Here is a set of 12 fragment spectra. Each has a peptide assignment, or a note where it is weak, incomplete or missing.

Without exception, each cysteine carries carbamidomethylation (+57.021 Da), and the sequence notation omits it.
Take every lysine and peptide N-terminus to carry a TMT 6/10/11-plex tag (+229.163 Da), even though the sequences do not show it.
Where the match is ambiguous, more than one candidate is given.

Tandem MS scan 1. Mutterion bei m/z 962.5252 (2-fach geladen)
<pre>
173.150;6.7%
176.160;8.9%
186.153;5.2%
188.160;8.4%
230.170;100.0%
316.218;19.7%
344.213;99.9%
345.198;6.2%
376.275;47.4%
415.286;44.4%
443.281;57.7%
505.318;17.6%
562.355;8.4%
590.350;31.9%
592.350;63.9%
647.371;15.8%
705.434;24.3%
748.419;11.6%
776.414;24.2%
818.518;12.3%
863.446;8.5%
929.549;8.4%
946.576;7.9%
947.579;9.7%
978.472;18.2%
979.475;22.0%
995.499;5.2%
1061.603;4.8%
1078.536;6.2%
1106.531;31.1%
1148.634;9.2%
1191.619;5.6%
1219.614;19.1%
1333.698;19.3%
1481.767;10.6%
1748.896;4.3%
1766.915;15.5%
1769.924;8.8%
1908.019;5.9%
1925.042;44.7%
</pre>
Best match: NVFGESDQLISEK
Confidence: almost certain
Modified residues: only the fixed ones
Ion assignments: [(376.28, "y1+"), (505.32, "y2+"), (592.35, "y3+"), (705.43, "y4+"), (818.52, "y5+"), (946.58, "y6+"), (1061.60, "y7+"), (1148.63, "y8+"), (1481.77, "y11+"), (344.21, "b1+"), (443.28, "b2+"), (590.35, "b3+"), (647.37, "b4+"), (776.41, "b5+"), (863.45, "b6+"), (978.47, "b7+"), (1106.53, "b8+"), (1219.61, "b9+"), (929.55, "y6-NH3+"), (316.22, "a1+"), (415.29, "a2+"), (562.36, "a3+"), (748.42, "a5+"), (1078.54, "a8+"), (1191.62, "a9+"), (230.17, "cleaved tag"), (979.48, "b7+ M+1")]

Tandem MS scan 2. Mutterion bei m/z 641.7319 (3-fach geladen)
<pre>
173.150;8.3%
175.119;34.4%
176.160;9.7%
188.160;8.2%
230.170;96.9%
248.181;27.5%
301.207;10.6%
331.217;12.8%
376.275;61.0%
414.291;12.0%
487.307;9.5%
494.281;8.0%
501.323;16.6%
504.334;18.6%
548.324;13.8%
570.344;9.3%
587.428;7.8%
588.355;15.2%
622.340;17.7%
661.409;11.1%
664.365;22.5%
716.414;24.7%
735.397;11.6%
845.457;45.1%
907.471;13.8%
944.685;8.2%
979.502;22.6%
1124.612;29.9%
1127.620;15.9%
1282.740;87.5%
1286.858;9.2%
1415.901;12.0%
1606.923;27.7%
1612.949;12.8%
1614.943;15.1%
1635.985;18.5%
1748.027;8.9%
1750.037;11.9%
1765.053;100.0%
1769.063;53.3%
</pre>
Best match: KKPCITYGLR
Confidence: about even
Alternatives: KKPCLTYGLR (about even)
The sequence fits with Ile and with Leu.
Ion assignments (best match): [(175.12, "y1+"), (979.50, "y8+"), (587.43, "b1+"), (944.69, "b2+"), (1415.90, "b6+"), (1635.99, "b8+"), (230.17, "cleaved tag")]

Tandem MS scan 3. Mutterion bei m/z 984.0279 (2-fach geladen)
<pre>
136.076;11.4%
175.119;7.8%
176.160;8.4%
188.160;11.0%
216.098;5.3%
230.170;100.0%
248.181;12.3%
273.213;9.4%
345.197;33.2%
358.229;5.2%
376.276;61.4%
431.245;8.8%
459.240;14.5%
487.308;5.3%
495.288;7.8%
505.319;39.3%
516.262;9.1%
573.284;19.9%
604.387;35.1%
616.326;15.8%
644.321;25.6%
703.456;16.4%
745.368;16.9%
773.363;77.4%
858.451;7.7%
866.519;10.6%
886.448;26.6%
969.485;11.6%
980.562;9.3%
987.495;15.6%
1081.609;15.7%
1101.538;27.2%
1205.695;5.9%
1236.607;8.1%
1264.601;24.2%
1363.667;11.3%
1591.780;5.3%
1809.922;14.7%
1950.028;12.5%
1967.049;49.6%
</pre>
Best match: DNGGAEITNYVVEK
Confidence: almost certain
Modified residues: only the fixed ones
Ion assignments: [(376.28, "y1+"), (505.32, "y2+"), (604.39, "y3+"), (703.46, "y4+"), (866.52, "y5+"), (980.56, "y6+"), (1081.61, "y7+"), (345.20, "b1+"), (459.24, "b2+"), (516.26, "b3+"), (573.28, "b4+"), (644.32, "b5+"), (773.36, "b6+"), (886.45, "b7+"), (987.50, "b8+"), (1101.54, "b9+"), (1264.60, "b10+"), (1363.67, "b11+"), (1591.78, "b13+"), (487.31, "y2-H2O+"), (969.49, "b8-H2O+"), (431.25, "a2+"), (616.33, "a5+"), (745.37, "a6+"), (858.45, "a7+"), (1236.61, "a10+"), (1967.05, "parent+"), (216.10, "internal TN"), (136.08, "Y immonium"), (230.17, "cleaved tag")]

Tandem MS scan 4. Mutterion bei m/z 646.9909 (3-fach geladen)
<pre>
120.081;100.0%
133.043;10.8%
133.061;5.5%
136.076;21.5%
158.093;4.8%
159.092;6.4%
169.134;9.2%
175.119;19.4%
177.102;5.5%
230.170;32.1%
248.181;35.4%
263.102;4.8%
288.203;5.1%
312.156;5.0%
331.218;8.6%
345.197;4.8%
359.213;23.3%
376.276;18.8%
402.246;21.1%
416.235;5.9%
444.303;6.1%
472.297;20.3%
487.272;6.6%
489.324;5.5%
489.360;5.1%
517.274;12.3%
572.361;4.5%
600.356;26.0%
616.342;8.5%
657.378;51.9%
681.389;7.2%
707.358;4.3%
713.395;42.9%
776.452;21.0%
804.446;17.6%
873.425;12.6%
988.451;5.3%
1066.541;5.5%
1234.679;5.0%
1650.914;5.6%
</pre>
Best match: EIQGFFDCPVDNLR
Confidence: almost certain
Modified residues: only the fixed ones
Ion assignments: [(175.12, "y1+"), (288.20, "y2+"), (402.25, "y3+"), (517.27, "y4+"), (616.34, "y5+"), (713.40, "y6+"), (873.43, "y7+"), (988.45, "y8+"), (359.21, "b1+"), (472.30, "b2+"), (600.36, "b3+"), (657.38, "b4+"), (804.45, "b5+"), (1066.54, "b7+"), (158.09, "y1-NH3+"), (331.22, "a1+"), (444.30, "a2+"), (572.36, "a3+"), (776.45, "a5+"), (263.10, "internal FD"), (312.16, "internal PVD"), (120.08, "F immonium"), (133.04, "C(cam) immonium"), (230.17, "cleaved tag")]

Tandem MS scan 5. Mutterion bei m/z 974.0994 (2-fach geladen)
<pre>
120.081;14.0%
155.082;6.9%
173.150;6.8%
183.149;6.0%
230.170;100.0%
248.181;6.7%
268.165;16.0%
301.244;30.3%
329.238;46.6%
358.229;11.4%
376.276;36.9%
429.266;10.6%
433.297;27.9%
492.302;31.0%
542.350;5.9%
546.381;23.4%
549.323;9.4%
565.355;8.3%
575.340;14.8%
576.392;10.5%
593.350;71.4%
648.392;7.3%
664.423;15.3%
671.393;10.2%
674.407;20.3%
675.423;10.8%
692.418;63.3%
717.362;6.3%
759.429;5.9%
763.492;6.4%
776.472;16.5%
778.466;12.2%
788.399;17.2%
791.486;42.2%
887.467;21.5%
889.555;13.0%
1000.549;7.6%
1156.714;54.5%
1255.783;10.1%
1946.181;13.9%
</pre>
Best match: VYTVVPGILTELGK
Confidence: almost certain
Modified residues: only the fixed ones
Ion assignments: [(376.28, "y1+"), (433.30, "y2+"), (546.38, "y3+"), (675.42, "y4+"), (776.47, "y5+"), (889.56, "y6+"), (1156.71, "y9+"), (1255.78, "y10+"), (329.24, "b1+"), (492.30, "b2+"), (593.35, "b3+"), (692.42, "b4+"), (791.49, "b5+"), (575.34, "b3-H2O+"), (674.41, "b4-H2O+"), (301.24, "a1+"), (565.36, "a3+"), (664.42, "a4+"), (763.49, "a5+"), (155.08, "internal PG"), (268.17, "internal PGI"), (230.17, "cleaved tag")]

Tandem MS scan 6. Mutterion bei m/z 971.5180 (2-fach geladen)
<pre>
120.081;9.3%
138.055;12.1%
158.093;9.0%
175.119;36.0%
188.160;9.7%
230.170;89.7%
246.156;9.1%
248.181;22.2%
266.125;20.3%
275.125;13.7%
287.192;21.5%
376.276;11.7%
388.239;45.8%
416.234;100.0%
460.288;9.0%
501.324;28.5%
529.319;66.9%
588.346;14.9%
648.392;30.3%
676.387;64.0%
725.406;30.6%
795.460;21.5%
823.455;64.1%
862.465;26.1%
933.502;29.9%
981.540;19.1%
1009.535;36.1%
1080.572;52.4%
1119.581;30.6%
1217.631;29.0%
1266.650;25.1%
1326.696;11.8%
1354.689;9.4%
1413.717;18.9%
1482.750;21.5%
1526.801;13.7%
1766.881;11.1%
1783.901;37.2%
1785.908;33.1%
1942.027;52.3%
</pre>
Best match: GELFFWAHHQLTAR
Confidence: almost certain
Modified residues: only the fixed ones
Ion assignments: [(175.12, "y1+"), (246.16, "y2+"), (460.29, "y4+"), (588.35, "y5+"), (725.41, "y6+"), (862.47, "y7+"), (933.50, "y8+"), (1119.58, "y9+"), (1266.65, "y10+"), (1413.72, "y11+"), (1526.80, "y12+"), (287.19, "b1+"), (416.23, "b2+"), (529.32, "b3+"), (676.39, "b4+"), (823.46, "b5+"), (1009.54, "b6+"), (1080.57, "b7+"), (1217.63, "b8+"), (1354.69, "b9+"), (1482.75, "b10+"), (158.09, "y1-NH3+"), (388.24, "a2+"), (501.32, "a3+"), (648.39, "a4+"), (795.46, "a5+"), (981.54, "a6+"), (1326.70, "a9+"), (1942.03, "parent+"), (266.13, "internal HQ"), (275.13, "internal HH"), (120.08, "F immonium"), (230.17, "cleaved tag")]

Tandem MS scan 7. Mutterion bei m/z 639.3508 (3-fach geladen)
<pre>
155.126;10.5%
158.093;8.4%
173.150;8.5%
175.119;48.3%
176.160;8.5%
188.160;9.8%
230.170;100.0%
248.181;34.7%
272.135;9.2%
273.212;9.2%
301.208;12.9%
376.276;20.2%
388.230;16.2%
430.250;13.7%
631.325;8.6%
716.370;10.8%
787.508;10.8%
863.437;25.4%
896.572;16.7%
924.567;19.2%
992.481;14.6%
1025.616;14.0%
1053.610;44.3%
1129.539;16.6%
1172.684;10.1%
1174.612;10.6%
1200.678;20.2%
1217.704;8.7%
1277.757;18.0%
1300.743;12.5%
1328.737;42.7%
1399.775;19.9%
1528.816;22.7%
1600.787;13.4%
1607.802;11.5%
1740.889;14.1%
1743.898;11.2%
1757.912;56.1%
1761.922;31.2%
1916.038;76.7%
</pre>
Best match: AEKHEFQAEVNR
Confidence: almost certain
Modified residues: only the fixed ones
Ion assignments: [(175.12, "y1+"), (388.23, "y3+"), (716.37, "y6+"), (863.44, "y7+"), (992.48, "y8+"), (1129.54, "y9+"), (301.21, "b1+"), (430.25, "b2+"), (787.51, "b3+"), (924.57, "b4+"), (1053.61, "b5+"), (1200.68, "b6+"), (1328.74, "b7+"), (1399.78, "b8+"), (1528.82, "b9+"), (158.09, "y1-NH3+"), (272.14, "y2-NH3+"), (273.21, "a1+"), (896.57, "a4+"), (1025.62, "a5+"), (1172.68, "a6+"), (1300.74, "a7+"), (1916.04, "parent+"), (230.17, "cleaved tag")]

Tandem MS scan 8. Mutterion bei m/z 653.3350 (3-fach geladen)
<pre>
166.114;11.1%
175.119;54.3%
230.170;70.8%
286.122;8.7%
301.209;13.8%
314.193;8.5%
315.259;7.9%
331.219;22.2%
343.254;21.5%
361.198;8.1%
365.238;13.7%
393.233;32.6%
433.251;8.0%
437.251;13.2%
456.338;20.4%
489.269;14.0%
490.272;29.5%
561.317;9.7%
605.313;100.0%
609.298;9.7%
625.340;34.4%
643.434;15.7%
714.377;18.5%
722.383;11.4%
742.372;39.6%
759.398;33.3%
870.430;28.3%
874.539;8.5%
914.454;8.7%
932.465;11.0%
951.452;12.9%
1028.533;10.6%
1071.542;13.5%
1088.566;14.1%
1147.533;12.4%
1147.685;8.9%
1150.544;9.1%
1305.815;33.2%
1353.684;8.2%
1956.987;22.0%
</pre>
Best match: YPDHQPMGFPLDRR
Confidence: highly likely
Modified residues: only the fixed ones
Ion assignments: [(175.12, "y1+"), (331.22, "y2+"), (166.11, "y2++"), (1088.57, "y9+"), (1353.68, "y11+"), (393.23, "b1+"), (605.31, "b3+"), (742.37, "b4+"), (870.43, "b5+"), (314.19, "y2-NH3+"), (1071.54, "y9-NH3+"), (365.24, "a1+"), (714.38, "a4+"), (286.12, "internal PMG"), (230.17, "cleaved tag")]

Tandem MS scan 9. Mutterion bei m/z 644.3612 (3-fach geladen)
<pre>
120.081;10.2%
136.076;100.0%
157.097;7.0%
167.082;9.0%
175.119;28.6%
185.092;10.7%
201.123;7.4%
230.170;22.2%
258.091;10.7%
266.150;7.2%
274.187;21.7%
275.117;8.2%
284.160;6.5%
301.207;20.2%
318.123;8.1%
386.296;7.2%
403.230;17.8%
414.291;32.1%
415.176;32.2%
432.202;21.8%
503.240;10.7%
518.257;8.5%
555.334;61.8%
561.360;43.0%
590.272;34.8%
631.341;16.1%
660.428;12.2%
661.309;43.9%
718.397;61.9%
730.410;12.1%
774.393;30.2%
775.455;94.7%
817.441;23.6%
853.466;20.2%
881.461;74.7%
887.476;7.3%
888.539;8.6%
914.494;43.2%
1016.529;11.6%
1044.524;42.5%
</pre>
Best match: AIFVDLEPSVIDEVR
Confidence: almost certain
Modified residues: only the fixed ones
Ion assignments: [(175.12, "y1+"), (274.19, "y2+"), (403.23, "y3+"), (518.26, "y4+"), (631.34, "y5+"), (730.41, "y6+"), (817.44, "y7+"), (914.49, "y8+"), (301.21, "b1+"), (414.29, "b2+"), (561.36, "b3+"), (660.43, "b4+"), (775.46, "b5+"), (888.54, "b6+"), (386.30, "a2+"), (266.15, "internal PSV-H2O"), (284.16, "internal PSV"), (120.08, "F immonium"), (230.17, "cleaved tag")]

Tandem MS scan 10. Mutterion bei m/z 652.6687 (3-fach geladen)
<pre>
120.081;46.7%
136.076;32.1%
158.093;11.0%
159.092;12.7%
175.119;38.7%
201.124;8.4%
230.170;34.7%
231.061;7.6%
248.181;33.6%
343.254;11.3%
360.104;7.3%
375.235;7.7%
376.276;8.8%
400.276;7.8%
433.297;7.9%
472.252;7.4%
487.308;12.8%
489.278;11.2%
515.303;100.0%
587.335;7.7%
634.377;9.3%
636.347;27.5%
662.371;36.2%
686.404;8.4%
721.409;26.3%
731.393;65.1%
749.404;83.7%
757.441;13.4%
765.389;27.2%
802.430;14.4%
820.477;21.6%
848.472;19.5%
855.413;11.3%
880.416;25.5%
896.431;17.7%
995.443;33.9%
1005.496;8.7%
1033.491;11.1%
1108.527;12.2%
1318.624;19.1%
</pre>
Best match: LGDFSVIDDEFNSIR
Confidence: almost certain
Modified residues: only the fixed ones
Ion assignments: [(175.12, "y1+"), (375.24, "y3+"), (489.28, "y4+"), (636.35, "y5+"), (765.39, "y6+"), (880.42, "y7+"), (995.44, "y8+"), (1108.53, "y9+"), (343.25, "b1+"), (400.28, "b2+"), (515.30, "b3+"), (662.37, "b4+"), (749.40, "b5+"), (848.47, "b6+"), (158.09, "y1-NH3+"), (472.25, "y4-NH3+"), (731.39, "b5-H2O+"), (487.31, "a3+"), (634.38, "a4+"), (721.41, "a5+"), (820.48, "a6+"), (201.12, "internal SI"), (231.06, "internal DD"), (360.10, "internal DDE"), (120.08, "F immonium"), (230.17, "cleaved tag")]

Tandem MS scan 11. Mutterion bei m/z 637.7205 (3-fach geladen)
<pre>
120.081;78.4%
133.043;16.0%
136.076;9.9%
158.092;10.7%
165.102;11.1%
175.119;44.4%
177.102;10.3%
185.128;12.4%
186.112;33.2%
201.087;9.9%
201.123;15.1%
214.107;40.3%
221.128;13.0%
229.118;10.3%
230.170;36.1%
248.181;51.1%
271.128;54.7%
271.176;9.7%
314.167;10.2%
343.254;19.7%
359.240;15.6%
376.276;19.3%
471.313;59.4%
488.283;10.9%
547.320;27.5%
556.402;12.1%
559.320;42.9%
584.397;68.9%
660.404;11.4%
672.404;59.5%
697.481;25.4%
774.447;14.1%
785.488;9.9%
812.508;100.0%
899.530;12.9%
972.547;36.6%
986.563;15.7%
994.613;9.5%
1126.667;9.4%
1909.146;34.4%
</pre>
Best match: IQLIDISNILAEAIR
Confidence: almost certain
Modified residues: only the fixed ones
Ion assignments: [(175.12, "y1+"), (359.24, "y3+"), (488.28, "y4+"), (559.32, "y5+"), (672.40, "y6+"), (785.49, "y7+"), (899.53, "y8+"), (986.56, "y9+"), (343.25, "b1+"), (471.31, "b2+"), (584.40, "b3+"), (697.48, "b4+"), (812.51, "b5+"), (1126.67, "b8+"), (158.09, "y1-NH3+"), (271.18, "y2-NH3+"), (994.61, "b7-H2O+"), (556.40, "a3+"), (185.13, "internal LA"), (201.09, "internal AE"), (201.12, "internal IS"), (229.12, "internal ID"), (230.17, "cleaved tag")]

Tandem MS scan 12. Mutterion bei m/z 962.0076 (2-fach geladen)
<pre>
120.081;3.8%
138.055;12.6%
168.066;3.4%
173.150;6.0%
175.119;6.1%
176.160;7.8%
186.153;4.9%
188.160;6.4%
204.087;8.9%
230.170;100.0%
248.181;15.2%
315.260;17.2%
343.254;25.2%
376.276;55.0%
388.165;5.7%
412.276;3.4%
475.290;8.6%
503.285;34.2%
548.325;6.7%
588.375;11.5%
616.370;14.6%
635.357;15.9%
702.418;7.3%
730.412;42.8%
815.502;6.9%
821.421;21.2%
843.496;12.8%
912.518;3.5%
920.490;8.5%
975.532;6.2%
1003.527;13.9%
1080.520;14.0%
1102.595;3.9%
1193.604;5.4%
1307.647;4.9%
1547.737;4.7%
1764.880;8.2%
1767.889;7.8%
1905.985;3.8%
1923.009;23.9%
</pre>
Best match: LCLNICVGESGDK
Confidence: almost certain
Modified residues: only the fixed ones
Ion assignments: [(376.28, "y1+"), (548.33, "y3+"), (635.36, "y4+"), (821.42, "y6+"), (920.49, "y7+"), (1080.52, "y8+"), (1193.60, "y9+"), (1307.65, "y10+"), (343.25, "b1+"), (503.29, "b2+"), (616.37, "b3+"), (730.41, "b4+"), (843.50, "b5+"), (1003.53, "b6+"), (1102.60, "b7+"), (1547.74, "b12+"), (315.26, "a1+"), (475.29, "a2+"), (588.38, "a3+"), (702.42, "a4+"), (815.50, "a5+"), (975.53, "a6+"), (1923.01, "parent+"), (388.17, "internal CLN"), (230.17, "cleaved tag")]

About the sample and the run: The study compares the proteome response to acute heat shock in three amphipod species, two cold-adapted endemics and one widespread Holarctic species. Animals acclimated at 6 °C were exposed to 24.6 °C or kept at 6 °C for 24 h, with additional pre-exposure controls and a pooled reference, multiplexed by TMT 10-plex labelling. Sample conditions: organism: Eulimnogammarus cyaneus; material: whole body; mixed conditions: heat shock (24.6 °C, 24 h), control 6 °C before and after exposition, pooled reference. Enzymatic digestion was performed using trypsin. What were the spectra measured on? Q Exactive. Charge deconvolution was applied to those fragments whose charge was readable.